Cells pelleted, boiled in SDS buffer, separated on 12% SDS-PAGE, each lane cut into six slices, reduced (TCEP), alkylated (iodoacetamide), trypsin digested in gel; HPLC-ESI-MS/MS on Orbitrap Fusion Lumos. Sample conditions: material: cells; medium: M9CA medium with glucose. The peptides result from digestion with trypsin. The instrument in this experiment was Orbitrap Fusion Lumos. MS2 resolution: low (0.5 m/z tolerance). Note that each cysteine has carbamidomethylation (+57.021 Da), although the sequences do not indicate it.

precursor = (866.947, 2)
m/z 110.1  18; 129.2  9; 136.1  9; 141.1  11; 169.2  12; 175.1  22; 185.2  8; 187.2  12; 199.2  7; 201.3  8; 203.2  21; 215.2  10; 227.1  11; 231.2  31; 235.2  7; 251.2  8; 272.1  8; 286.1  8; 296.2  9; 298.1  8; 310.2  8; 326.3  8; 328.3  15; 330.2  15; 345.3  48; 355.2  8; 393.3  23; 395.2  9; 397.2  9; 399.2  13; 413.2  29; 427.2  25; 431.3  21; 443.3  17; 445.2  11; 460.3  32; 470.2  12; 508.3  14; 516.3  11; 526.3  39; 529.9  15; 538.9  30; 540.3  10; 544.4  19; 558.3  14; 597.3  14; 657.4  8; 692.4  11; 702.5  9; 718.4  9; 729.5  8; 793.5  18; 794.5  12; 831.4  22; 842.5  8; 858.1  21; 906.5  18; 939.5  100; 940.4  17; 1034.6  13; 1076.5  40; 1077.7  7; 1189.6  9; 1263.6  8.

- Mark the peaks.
  141.1 a2, 169.2 b2, 175.1 y1, 298.1 b3, 393.3 y3, 399.2 b4, 470.2 b5, 508.3 y4, 692.4 y6, 718.4 y13^2, 793.5 y7, 831.4 y15^2, 858.1 precursor-H2O^2, 906.5 y8, 1034.6 y9, 1263.6 y11

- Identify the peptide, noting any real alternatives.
  APETANDKLTALDAFR
Conf.: 0.99

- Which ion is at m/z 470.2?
  At m/z 470.2 the ion is b5, which denotes the first 5 residues (APETA), charge 1+.

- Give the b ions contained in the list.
  b2, b3, b4 and b5.

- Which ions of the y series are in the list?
  y1, y3, y4, y6, y7, y8, y9, y11, y13 and y15.

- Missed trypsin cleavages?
  After K8; 1 in total.